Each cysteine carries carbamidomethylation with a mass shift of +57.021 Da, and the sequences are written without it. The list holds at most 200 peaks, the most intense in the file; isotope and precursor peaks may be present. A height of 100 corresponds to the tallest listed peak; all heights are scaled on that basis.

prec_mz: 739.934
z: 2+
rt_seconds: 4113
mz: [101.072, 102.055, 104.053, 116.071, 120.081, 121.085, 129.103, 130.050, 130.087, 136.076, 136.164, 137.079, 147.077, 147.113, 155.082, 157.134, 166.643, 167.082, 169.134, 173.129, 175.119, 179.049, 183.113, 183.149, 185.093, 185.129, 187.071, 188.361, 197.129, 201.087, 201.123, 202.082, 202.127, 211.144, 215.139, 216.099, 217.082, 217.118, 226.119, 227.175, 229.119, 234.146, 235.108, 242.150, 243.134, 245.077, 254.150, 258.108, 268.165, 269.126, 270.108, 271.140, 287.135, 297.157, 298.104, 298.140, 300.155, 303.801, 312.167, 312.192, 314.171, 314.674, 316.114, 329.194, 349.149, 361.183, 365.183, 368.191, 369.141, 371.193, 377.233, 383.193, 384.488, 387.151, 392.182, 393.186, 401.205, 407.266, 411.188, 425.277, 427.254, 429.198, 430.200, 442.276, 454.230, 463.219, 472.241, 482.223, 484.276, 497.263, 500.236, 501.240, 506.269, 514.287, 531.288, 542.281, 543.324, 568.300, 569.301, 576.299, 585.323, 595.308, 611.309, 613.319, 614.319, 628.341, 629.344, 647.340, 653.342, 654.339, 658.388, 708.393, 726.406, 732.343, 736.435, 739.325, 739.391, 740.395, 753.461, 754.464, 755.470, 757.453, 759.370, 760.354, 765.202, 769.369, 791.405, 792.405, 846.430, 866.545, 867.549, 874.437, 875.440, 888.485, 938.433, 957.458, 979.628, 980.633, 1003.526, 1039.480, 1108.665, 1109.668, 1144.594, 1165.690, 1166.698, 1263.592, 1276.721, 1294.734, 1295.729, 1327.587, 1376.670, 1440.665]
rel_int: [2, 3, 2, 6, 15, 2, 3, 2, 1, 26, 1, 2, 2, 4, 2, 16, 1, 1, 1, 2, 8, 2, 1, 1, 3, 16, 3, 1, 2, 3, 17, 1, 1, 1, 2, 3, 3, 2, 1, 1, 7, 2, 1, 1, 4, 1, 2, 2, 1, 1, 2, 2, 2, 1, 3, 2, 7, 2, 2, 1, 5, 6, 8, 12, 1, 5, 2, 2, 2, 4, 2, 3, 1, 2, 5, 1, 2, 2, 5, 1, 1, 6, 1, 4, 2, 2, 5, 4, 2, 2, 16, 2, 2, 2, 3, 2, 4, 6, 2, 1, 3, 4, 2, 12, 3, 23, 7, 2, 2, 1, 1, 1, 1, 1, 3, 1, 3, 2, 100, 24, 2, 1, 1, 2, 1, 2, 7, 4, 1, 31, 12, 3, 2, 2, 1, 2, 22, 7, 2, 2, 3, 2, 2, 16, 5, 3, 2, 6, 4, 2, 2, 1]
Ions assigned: 175.119 (y1 +R), 329.194 (y3 +PG), 442.276 (y4 +L), 543.324 (y5 +T), 753.461 (y7 +PL), 377.233 (y7++), 866.545 (y8 +I), 979.628 (y9 +I), 1108.665 (y10 +E), 1165.690 (y11 +G), 1294.734 (y12 +E), 185.129 (b2 +AL), 314.171 (b3 +E), 371.193 (b4 +G), 500.236 (b5 +E), 613.319 (b6 +I), 726.406 (b7 +I), 312.167 (y3-NH3), 736.435 (y7-NH3), 1276.721 (y12-H2O), 482.223 (b5-H2O), 595.308 (b6-H2O), 708.393 (b7-H2O), 157.134 (a2), 472.241 (a5), 585.323 (a6), 155.082 (int PG), 183.149 (int IP-CO), 187.071 (int EG), 197.129 (int LT-H2O), 211.144 (int IP), 215.139 (int LT), 227.175 (int II), 243.134 (int LE), 268.165 (int LPG), 298.104 (int EGE-H2O), 300.155 (int LEG), 312.192 (int PLT), 316.114 (int EGE), 425.277 (int IPLT), 429.198 (int LEGE), 102.055 (imm E), 430.200 (int LEGE iso1), 501.240 (b5 iso1), 614.319 (b6 iso1), 754.464 (y7 iso1), 755.470 (y7 iso2), 867.549 (y8 iso1), 980.633 (y9 iso1), 1109.668 (y10 iso1), 1166.698 (y11 iso1), 1295.729 (y12 iso1)
First choice: ALEGEIIPLTLPGR
ID confidence: very high, 99%
Formula: C67H115N17O20
Intensity explained: 58%
Protein match: Epidermal growth factor receptor substrate 15-like 1 isoform X1 (LOC116308367, A0A6P8J4M2)
Location: 195-208
Precursor neutral mass: 1477.853 Da
Order taken from the database: A1-L2, P8-L9, P12-G13

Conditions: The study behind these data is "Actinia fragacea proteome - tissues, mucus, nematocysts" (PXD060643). The sample originates from Actinia fragacea. Conditions of this sample: extract: SDT buffer protein extract, trypsin digest. Digestion: trypsin. MS2 spectra: HCD, acquired on Q Exactive HF.